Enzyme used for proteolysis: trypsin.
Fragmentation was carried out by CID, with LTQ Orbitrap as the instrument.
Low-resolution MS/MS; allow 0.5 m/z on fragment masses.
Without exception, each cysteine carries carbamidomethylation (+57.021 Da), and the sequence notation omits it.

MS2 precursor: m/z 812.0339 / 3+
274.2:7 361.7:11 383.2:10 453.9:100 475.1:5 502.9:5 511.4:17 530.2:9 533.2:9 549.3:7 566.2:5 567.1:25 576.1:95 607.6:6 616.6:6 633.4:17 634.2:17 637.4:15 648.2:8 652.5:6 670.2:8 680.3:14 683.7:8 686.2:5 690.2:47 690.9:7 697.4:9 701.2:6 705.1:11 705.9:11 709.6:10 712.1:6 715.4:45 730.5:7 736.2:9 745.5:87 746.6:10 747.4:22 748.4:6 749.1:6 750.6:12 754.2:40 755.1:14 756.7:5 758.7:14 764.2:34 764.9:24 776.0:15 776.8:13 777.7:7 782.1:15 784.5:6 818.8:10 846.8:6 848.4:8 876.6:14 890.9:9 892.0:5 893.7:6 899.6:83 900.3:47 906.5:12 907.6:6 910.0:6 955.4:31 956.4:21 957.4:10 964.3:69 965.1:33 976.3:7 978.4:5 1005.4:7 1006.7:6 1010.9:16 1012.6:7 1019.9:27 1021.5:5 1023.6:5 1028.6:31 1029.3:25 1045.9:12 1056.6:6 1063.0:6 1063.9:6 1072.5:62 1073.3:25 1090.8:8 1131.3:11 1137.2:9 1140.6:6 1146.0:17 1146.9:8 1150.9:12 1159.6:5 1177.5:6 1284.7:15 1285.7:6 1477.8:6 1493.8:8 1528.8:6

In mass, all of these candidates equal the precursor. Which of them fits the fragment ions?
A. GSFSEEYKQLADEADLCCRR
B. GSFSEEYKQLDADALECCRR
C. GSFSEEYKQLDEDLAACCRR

C. Series b and y, matched ions: 13 for A, 16 for B and 21 for C.

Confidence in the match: 99%
Explained peaks:
274.2	b3-H2O
361.7	y5++
453.9	y7++
511.4	y8++
576.1	y9++ or b10-H2O++
633.4	y10++
690.2	y11++
715.4	y17+++
754.2	y12++ or b19+++
764.2	y18+++
764.9	b13++
899.6	y14++
906.5	y7
907.6	y7 isotope
964.3	y15++
1021.5	y8
1028.6	y16++
1056.6	b9
1072.5	y17++
1146.0	y18++
1284.7	b11
1285.7	b11 isotope
1528.8	b13